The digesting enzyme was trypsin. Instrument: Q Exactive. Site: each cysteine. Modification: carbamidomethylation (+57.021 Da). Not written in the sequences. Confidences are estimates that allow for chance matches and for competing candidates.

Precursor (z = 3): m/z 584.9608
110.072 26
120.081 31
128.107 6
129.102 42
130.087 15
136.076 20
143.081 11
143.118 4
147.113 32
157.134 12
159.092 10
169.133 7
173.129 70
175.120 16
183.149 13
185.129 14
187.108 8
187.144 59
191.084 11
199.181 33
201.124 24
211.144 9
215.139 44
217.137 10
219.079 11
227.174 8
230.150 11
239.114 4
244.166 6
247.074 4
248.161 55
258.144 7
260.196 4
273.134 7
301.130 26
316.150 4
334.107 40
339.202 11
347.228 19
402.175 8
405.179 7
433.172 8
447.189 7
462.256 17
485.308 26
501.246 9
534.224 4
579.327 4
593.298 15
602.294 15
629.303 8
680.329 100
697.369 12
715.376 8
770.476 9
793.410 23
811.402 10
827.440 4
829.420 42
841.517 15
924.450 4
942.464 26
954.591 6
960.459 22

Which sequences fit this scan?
{"SIYHTLNMLSMDVTK": "99%"}

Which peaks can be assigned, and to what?
ion	m/z
imm H	110.072
y1-H2O	129.102
y1-NH3	130.087
imm Y	136.076
y1	147.113
a2	173.129
TL-CO internal	187.144
SM-CO internal	191.084
b2	201.124
TL internal	215.139
SM internal	219.079
y2-H2O	230.150
HT internal	239.114
MD internal	247.074
y2	248.161
YH-CO internal	273.134
YH internal	301.130
DVT internal	316.150
SMD internal	334.107
y3	347.228
YHT internal	402.175
SMDV internal	433.172
LSMD internal	447.189
y4	462.256
b4	501.246
y5	593.298
b5	602.294
y6	680.329
b6-H2O	697.369
b6	715.376
y7	793.410
b7	829.420
y8	924.450
b8	960.459